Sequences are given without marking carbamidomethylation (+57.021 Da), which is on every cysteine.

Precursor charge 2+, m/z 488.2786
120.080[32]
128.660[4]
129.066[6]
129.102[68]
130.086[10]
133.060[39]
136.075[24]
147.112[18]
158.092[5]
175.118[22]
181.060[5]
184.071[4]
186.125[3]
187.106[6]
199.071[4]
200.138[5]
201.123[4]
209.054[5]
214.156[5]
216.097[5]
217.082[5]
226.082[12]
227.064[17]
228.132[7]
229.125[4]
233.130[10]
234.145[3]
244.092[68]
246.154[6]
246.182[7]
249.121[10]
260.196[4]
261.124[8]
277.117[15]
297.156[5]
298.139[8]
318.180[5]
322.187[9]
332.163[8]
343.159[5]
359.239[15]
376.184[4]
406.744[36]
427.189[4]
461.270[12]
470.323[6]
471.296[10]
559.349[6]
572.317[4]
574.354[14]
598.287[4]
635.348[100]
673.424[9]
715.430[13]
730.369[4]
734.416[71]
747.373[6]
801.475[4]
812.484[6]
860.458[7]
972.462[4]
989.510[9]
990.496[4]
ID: YPGVVDVVK (confidence 0.95)
Chemical formula: C46H74N10O13
Calculated mass: 974.5437 Da
Mass error: -1.1 ppm
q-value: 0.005
Protein: Probable phytanoyl-CoA dioxygenase (ZK550.6, O62515)
Residues: 100-108
Protein's organism: Caenorhabditis elegans
Measured neutral mass: 974.543 Da
Order not shown by the fragments: G3-V4, V5-V7
Peak annotations: 129.102 [y1-H2O]; 406.744 [y8²⁺]; 136.075 [Imm-Y]; 147.112 [y1]; 715.430 [y7]; 233.130 [a2]; 130.086 [y1-NH3]; 261.124 [b2]; 246.182 [y2]; 812.484 [y8]; 559.349 [y5]; 730.369 [b7]

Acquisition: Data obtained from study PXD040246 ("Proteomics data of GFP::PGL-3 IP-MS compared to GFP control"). The sample was taken from Caenorhabditis elegans. Protein cleavage by trypsin. Fragment spectra were generated by HCD and measured on Orbitrap Exploris 480.